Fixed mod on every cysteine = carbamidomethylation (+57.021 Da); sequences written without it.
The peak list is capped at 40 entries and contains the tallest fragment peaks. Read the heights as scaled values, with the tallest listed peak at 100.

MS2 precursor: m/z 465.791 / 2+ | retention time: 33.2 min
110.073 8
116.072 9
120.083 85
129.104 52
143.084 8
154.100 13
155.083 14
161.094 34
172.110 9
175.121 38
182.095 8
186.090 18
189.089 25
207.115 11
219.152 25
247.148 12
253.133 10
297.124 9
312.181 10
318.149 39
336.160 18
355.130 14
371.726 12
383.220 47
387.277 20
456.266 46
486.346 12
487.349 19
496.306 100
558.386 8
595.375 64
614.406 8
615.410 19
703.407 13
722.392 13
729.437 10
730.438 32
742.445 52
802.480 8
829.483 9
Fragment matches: none made
ID: unknown

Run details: Conditions of this sample: material: bacterial cells; medium: meat simulation medium; time: exponential growth phase. The protease here was trypsin. The spectra come from Q Exactive HF-X, and fragmentation was by HCD.